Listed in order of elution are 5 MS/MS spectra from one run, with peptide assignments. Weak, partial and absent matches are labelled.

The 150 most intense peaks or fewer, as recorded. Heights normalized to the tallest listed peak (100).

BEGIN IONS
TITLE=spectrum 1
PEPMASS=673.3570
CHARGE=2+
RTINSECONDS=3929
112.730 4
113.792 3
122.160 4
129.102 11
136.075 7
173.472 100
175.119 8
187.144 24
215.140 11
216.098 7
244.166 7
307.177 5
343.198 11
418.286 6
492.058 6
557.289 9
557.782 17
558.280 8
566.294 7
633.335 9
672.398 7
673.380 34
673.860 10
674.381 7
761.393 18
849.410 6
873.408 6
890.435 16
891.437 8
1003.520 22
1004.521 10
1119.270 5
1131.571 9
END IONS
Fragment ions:
175.119: y(1)
633.335: y(5)
761.393: y(6)
890.435: y(7)
1003.520: y(8)
1131.571: y(9)
566.294: y(9) 2+
215.140: b(2)
343.198: b(3)
873.408: y(7)-NH3
557.289: y(9)-H2O 2+
557.782: y(9)-NH3 2+
187.144: a(2)
558.280: y(9)-NH3 2+ iso1
891.437: y(7) iso1
1004.521: y(8) iso1
Hits:
1. TLQLEQESNKR [99%]
Elemental formula: C55H96N18O21
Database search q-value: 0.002
Order taken from the database: T1-L2, E7-K10

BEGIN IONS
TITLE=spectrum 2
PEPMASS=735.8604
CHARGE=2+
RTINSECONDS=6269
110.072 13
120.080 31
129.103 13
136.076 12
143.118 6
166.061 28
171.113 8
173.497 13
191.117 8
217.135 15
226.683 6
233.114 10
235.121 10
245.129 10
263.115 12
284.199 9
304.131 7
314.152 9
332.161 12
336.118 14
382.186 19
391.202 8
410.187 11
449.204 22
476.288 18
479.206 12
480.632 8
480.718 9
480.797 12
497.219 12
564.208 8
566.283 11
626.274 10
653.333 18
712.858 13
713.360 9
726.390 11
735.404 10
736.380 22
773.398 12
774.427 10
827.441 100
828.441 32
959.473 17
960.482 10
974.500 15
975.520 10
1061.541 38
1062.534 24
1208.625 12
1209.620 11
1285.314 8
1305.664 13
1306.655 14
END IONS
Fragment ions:
827.441: y(7)
974.500: y(8)
1061.541: y(9)
1208.625: y(10)
1305.664: y(11)
653.333: y(11) 2+
166.061: b(1)
263.115: b(2)
410.187: b(3)
497.219: b(4)
479.206: b(4)-H2O
626.274: b(5)-H2O
235.121: a(2)
382.186: a(3)
217.135: int PF-CO
245.129: int PF
314.152: int PFS-H2O
332.161: int PFS
110.072: imm(H)
120.080: imm(F)
828.441: y(7) iso1
1209.620: y(10) iso1
Hits:
1. [+27.9949]-HPFSFPLENQAR [40%]

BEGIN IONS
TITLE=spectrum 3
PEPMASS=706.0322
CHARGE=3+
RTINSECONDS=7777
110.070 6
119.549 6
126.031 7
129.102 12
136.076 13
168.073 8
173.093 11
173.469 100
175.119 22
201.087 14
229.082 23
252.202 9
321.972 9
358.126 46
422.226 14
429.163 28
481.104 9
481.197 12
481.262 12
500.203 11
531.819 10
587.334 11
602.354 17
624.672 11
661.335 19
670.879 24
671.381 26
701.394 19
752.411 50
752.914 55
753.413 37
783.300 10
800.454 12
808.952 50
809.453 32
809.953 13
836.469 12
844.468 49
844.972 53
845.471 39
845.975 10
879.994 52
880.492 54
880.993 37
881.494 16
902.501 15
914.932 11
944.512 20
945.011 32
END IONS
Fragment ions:
175.119: y(1)
602.354: y(9) 2+
670.879: y(10) 2+
752.411: y(11) 2+
808.952: y(12) 2+
844.468: y(13) 2+
879.994: y(14) 2+
944.512: y(15) 2+
229.082: b(2)
358.126: b(3)
429.163: b(4)
500.203: b(5)
201.087: a(2)
110.070: imm(H)
136.076: imm(Y)
671.381: y(10) 2+ iso1
752.914: y(11) 2+ iso1
753.413: y(11) 2+ iso2
809.453: y(12) 2+ iso1
809.953: y(12) 2+ iso2
844.972: y(13) 2+ iso1
845.471: y(13) 2+ iso2
845.975: y(13) 2+ iso3
880.492: y(14) 2+ iso1
880.993: y(14) 2+ iso2
881.494: y(14) 2+ iso3
945.011: y(15) 2+ iso1
Hits:
1. [+27.9949]-EAEAAIYHLQLFEELRR [90%]
Elemental formula: C95H146N26O29
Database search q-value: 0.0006
Order taken from the database: E1-A2, L9-R16

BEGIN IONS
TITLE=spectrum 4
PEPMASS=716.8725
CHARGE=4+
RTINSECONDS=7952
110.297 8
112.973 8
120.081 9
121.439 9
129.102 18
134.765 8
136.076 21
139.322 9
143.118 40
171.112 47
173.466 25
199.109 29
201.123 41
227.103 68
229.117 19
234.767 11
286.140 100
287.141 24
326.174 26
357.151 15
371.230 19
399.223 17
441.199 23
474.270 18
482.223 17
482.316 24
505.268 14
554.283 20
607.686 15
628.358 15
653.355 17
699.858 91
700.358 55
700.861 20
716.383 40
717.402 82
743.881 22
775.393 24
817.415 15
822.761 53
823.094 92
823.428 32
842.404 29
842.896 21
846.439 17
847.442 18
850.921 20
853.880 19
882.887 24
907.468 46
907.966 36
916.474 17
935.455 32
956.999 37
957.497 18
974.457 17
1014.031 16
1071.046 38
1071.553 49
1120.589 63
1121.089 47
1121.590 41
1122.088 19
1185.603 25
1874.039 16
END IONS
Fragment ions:
699.858: y(11) 2+
850.921: y(14) 2+
907.468: y(15) 2+
956.999: y(16) 2+
1071.046: y(18) 2+
1120.589: y(19) 2+
822.761: y(21) 3+
171.112: b(2)
286.140: b(3)
399.223: b(4)
842.404: y(14)-NH3 2+
143.118: a(2)
371.230: a(4)
199.109: int PE-CO
201.123: int LD-CO
227.103: int PE
229.117: int LD
326.174: int DIP
441.199: int PEVD
554.283: int PEVDL
653.355: int PEVDLV
136.076: imm(Y)
287.141: b(3) iso1
700.358: y(11) 2+ iso1
700.861: y(11) 2+ iso2
823.094: y(21) 3+ iso1
823.428: y(21) 3+ iso2
907.966: y(15) 2+ iso1
957.497: y(16) 2+ iso1
1071.553: y(18) 2+ iso1
1121.089: y(19) 2+ iso1
1121.590: y(19) 2+ iso2
1122.088: y(19) 2+ iso3
Hits:
1. GLDIPEVDLVIQSSPPK[+58.0055]DVESYIHR [30%]

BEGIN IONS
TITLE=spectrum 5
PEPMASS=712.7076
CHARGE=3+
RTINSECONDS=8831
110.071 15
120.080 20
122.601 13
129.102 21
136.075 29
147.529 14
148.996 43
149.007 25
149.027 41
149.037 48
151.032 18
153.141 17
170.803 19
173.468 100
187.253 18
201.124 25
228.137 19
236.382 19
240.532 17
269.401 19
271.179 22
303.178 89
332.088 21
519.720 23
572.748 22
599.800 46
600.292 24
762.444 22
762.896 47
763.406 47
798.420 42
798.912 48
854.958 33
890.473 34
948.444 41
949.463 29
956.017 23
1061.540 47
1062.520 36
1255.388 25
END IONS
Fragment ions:
303.178: y(2)
948.444: y(9)
1061.540: y(10)
599.800: y(11) 2+
762.896: y(15) 2+
798.420: y(16) 2+
854.958: y(17) 2+
890.473: y(18) 2+
228.137: b(3)
110.071: imm(H)
Hits:
1. GAVEALAAALAHIS[+27.9949]GATSVDQR [15%]
2. GAVEALAAALAHISGATS[+27.9949]VDQR [15%]
3. GAVEALAAALAHISGAT[+27.9949]SVDQR [5%]

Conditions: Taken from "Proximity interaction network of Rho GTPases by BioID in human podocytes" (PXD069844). The sample comes from Homo sapiens. Conditions of this sample: material: immortalized podocytes, streptavidin pulldown. Cleavage enzyme: trypsin. MS instrument: Orbitrap Fusion.